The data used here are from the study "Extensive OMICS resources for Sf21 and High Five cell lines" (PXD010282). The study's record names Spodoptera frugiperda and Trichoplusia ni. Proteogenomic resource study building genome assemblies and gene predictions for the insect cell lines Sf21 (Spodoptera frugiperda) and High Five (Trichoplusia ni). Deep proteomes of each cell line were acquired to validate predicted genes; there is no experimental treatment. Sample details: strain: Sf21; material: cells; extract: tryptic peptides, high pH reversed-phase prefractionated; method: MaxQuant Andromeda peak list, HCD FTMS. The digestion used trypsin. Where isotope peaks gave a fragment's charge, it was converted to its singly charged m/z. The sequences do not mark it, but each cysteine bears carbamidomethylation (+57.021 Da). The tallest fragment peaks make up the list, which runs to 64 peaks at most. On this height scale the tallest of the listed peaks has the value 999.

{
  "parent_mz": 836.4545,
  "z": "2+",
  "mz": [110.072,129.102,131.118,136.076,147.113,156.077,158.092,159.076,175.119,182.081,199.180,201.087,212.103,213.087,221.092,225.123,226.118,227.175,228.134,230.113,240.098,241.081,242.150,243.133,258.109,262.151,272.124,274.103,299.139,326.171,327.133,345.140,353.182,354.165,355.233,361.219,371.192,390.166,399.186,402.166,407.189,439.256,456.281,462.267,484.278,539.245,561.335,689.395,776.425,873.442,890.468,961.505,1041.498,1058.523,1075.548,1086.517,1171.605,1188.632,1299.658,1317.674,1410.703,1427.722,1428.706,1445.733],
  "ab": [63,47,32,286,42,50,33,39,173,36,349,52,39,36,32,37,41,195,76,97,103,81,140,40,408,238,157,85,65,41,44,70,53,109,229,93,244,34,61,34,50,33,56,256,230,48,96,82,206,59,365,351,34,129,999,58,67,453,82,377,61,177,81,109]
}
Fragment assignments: 175.12 = y1 +R, 262.15 = y2 +S, 361.22 = y3 +V, 462.27 = y4 +T, 561.34 = y5 +V, 689.40 = y6 +Q, 776.43 = y7 +S, 890.47 = y8 +N, 961.51 = y9 +A, 1075.55 = y10 +N, 1188.63 = y11 +I, 1317.67 = y12 +E, 1445.73 = y13 +Q, 227.18 = b2 +LL, 355.23 = b3 +Q, 484.28 = b4 +E, 158.09 = y1-NH3, 873.44 = y8-NH3, 1058.52 = y10-NH3, 1171.61 = y11-NH3, 1299.66 = y12-H2O, 1427.72 = y13-H2O, 1428.71 = y13-NH3, 199.18 = a2, 456.28 = a4, 225.12 = EI-H2O internal, 228.13 = IN internal, 230.11 = QE-CO internal, 240.10 = QE-H2O internal, 242.15 = LQ internal, 243.13 = EI internal, 258.11 = QE internal, 353.18 = LQE-H2O internal, 371.19 = LQE internal
Leading candidate: LLQEINANSQVTVSR
ID confidence: 99%
Lower-ranked matches: nothing close
PTMs: none
Calculated mass: 1670.8951 Da
Share of listed intensity explained: 78%
Bonds covered: 13 of 14
Neutral mass: 1670.894 Da
Residues whose order the peaks leave open: none